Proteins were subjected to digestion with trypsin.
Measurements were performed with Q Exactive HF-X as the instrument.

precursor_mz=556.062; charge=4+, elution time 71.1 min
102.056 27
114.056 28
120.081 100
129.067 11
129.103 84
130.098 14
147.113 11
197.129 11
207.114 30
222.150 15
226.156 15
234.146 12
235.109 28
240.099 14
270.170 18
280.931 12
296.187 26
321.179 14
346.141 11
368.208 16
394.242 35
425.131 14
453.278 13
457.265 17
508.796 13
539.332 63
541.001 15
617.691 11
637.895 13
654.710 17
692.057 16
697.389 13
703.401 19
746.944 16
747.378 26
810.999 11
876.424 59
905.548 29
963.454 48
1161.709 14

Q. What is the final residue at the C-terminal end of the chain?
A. Lysine, symbol K.

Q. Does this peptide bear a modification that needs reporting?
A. Yes, the peptide is modified: acetylation on the N-terminus.

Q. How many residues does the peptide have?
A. It has 19 residues.

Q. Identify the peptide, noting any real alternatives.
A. [Acetyl]-AEQTEKAFLKQPKVFLSSK, probability 0.98

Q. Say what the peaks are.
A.
m/z 120.081: imm F
m/z 129.103: y1-H2O
m/z 905.548: y8
m/z 114.056: b1
m/z 102.056: imm E
m/z 703.401: y18+++
m/z 270.170: y7+++
m/z 746.944: y13++
m/z 541.001: y14+++
m/z 321.179: y3
m/z 1161.709: y10
m/z 508.796: y9-NH3++
m/z 453.278: y8++
m/z 637.895: y11++
m/z 234.146: y2
m/z 147.113: y1
m/z 810.999: y14++

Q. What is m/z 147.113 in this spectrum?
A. m/z 147.113 corresponds to y1, i.e. the last residue (K), charge 1+.

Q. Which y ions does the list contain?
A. y1, y2, y3, y7, y8, y10, y11, y13, y14 and y18.

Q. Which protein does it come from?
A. Small ribosomal subunit protein uS17z (RPS11A, P16181), residues 2 to 20 (shared; other genes: 2).

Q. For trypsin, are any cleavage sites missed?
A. Missed cleavages: 3; C-terminal to K6, K10 and K13.